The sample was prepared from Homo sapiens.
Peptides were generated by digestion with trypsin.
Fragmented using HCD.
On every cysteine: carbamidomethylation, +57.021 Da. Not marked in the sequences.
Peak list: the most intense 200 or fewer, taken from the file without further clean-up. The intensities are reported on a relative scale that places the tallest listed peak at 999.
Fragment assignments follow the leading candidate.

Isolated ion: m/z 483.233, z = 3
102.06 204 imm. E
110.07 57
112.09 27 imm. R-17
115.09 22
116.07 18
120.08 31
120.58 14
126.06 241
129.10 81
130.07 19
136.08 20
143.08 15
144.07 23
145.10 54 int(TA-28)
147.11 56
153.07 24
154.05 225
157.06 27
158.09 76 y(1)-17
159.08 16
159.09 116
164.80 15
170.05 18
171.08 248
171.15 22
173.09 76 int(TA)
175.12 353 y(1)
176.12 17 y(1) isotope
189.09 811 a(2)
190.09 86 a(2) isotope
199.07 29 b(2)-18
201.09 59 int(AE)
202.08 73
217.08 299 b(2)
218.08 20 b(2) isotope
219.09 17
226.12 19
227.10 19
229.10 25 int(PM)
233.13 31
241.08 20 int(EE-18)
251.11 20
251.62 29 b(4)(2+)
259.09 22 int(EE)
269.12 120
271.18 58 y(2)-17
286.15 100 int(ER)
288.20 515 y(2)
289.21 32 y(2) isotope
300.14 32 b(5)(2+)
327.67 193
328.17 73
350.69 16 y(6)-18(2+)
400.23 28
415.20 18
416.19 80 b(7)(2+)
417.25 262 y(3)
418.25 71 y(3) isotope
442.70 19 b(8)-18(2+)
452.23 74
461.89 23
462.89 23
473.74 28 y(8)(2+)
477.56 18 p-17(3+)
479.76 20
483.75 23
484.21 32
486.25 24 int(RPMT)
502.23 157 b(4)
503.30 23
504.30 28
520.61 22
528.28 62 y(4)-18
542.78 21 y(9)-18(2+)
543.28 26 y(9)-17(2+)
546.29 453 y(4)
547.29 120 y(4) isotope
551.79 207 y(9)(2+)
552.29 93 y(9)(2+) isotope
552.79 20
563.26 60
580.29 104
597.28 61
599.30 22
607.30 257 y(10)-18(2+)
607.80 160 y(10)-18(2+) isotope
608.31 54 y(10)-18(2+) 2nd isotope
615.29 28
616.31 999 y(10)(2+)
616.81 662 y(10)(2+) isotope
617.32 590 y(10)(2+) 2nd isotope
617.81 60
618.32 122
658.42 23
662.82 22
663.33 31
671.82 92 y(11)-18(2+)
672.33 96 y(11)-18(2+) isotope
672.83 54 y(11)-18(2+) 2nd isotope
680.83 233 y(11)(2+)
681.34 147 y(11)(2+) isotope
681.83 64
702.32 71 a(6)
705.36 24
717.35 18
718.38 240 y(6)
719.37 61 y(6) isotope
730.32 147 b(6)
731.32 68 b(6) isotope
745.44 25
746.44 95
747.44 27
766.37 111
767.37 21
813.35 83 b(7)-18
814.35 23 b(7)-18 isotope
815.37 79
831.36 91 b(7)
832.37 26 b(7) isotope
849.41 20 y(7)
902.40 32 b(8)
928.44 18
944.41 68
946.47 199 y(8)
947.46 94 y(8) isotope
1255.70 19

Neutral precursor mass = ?
With 1.00728 as the proton mass, (m/z − 1.00728) × 3 = 1446.677 Da.

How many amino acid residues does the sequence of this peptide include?
12 residues.

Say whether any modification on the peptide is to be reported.
Nope.

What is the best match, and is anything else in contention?
SEERPMTAEELR (confident, 99%)

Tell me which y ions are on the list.
y1, y2, y3, y4, y6, y7, y8, y9, y10 and y11.

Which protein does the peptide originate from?
Protein SPT2 homolog (SPTY2D1, Q68D10), residues 192 to 203.

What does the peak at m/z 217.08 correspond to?
It is b(2) at m/z 217.08: the first 2 residues (SE), charge 1+.

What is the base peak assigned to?
Assignment for m/z 616.31: y(10)(2+), i.e. the last 10 residues (ERPMTAEELR), charge 2+.